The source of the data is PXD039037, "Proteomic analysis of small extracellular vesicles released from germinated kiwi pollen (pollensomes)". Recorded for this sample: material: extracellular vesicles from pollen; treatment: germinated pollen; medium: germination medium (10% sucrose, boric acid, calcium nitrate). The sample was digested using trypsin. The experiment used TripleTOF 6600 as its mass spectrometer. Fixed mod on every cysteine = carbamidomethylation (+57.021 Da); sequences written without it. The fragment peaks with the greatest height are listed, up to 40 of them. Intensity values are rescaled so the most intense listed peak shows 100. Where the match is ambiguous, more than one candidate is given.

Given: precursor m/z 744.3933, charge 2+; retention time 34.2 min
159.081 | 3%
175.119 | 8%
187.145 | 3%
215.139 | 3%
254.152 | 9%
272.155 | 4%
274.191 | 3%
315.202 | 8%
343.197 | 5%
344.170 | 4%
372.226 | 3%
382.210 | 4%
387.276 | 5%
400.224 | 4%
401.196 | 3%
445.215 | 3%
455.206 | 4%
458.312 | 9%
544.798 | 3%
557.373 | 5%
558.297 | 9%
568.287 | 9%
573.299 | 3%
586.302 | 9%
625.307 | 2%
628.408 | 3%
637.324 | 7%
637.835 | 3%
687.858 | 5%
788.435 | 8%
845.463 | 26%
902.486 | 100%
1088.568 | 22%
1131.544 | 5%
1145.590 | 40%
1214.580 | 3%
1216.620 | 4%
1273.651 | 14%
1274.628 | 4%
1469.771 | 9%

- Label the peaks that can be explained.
  175.119 -> y1+, 187.145 -> a2+, 215.139 -> b2+, 254.152 -> b3-H2O+, 272.155 -> b3+, 274.191 -> y2+, 315.202 -> a4+, 343.197 -> b4+, 372.226 -> a5+, 382.210 -> b5-H2O+, 387.276 -> y3+, 400.224 -> b5+, 458.312 -> y4+, 557.373 -> y5+, 568.287 -> b6-H2O+, 573.299 -> y11++, 586.302 -> b6+, 625.307 -> b7-H2O+, 628.408 -> y6+, 637.324 -> y13++, 687.858 -> y14++, 788.435 -> y7+, 845.463 -> y8+, 902.486 -> y9+, 1088.568 -> y10+, 1145.590 -> y11+, 1214.580 -> b13+, 1216.620 -> y12+, 1273.651 -> y13+

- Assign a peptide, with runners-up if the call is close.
  LTGAGWGGCAVALVR
Probability correct: 99%